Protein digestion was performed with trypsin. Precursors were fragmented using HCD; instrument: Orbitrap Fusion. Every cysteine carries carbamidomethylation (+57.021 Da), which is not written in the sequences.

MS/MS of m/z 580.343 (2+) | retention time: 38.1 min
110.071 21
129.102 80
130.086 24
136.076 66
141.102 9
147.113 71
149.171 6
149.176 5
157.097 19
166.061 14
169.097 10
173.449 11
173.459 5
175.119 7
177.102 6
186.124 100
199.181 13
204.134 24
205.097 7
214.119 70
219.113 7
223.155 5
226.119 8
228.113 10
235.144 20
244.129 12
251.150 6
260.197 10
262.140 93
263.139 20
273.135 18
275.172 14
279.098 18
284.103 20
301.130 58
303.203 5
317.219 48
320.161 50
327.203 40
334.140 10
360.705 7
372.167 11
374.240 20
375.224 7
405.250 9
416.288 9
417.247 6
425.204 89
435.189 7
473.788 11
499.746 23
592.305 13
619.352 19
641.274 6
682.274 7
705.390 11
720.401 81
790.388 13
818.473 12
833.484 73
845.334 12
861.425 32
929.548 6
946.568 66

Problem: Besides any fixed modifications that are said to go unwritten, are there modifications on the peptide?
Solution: No, none to report.

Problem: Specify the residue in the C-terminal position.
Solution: Lysine, i.e. K.

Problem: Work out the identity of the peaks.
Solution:
  129.10 y1-H2O
  130.09 y1-NH3
  147.11 y1
  186.12 a2
  214.12 b2
  327.20 b3
  360.71 y6²⁺
  417.25 y7²⁺
  473.79 y8²⁺
  619.35 y5
  720.40 y6
  833.48 y7
  929.55 y8-NH3
  946.57 y8

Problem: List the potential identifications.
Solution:
1) NVLITSQTRK (confidence 99%)
Likely interfering peptide: YHAGNNMGIGK, charge 2, m/z 581.28; its peaks: y2 204.13, b2 301.13, y3 317.22, b3 372.17, y4 374.24, y8 790.39, b8 845.33, y9 861.43